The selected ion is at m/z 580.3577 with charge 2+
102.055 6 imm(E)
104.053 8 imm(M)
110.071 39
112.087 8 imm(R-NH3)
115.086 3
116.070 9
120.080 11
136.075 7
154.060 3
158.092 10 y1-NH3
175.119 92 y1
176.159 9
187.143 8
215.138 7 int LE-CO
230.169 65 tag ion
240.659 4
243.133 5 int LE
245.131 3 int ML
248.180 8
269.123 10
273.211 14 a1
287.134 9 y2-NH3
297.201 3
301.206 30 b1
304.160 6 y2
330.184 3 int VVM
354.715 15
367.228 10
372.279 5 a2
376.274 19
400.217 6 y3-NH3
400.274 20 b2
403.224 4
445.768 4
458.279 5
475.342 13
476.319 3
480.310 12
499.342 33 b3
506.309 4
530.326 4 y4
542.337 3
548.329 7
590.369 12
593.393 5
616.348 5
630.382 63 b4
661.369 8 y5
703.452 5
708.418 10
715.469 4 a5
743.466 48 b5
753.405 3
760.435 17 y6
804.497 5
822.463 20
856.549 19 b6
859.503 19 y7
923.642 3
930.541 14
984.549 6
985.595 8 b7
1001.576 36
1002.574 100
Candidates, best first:
- [TMT6plex]-AVVMLLER, firm
Chemical formula: C49[13C]4H95N12[15N]O13S; Calculated mass: 1158.6998 Da; Precursor mass error: +0.9 ppm; Species: Nematostella vectensis; Measured neutral mass: 1158.701 Da

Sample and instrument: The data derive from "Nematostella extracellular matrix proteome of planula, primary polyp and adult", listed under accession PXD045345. This one is from Nematostella vectensis. The sample: material: decellularized mesoglea (extracellular matrix). Digestion of the proteins employed trypsin. Analysis was carried out on Q Exactive.